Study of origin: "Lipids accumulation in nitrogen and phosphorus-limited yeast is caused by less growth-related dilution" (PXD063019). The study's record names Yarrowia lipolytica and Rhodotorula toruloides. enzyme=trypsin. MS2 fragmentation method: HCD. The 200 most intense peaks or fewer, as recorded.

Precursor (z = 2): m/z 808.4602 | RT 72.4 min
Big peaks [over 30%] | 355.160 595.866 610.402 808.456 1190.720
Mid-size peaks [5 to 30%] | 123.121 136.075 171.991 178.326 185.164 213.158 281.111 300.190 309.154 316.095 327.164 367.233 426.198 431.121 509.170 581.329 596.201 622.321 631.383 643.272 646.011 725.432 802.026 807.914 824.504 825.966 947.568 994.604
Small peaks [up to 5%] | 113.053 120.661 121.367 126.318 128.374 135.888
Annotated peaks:
| m/z | ion |
|---|---|
| 185.164 | internal IV-28 |
| 213.158 | internal IV |
| 327.164 | a4 |
| 355.160 | b4 |
| 367.233 | internal VAPV |
| 426.198 | b5 |
| 581.329 | internal PVGIVD |
| 595.866 | y11^2 |
| 610.402 | y5 |
| 622.321 | b7 |
| 631.383 | y12^2 |
| 725.432 | y6 |
| 808.456 | prec^2 |
| 824.504 | y7 |
| 994.604 | y9 |
| 1190.720 | y11 |
Proposed sequence: (pyro)-QGSVAPVGIVDPLRPK
ID confidence: good
Modifications: cyclisation to pyroglutamate on the N-terminus; Molecular formula: C73H122N20O21; Monoisotopic mass: 1614.9093 Da; Precursor mass error: -2.2 ppm; Explained intensity: 69%; Cleavages seen: 6 of 15; Observed mass: 1614.906 Da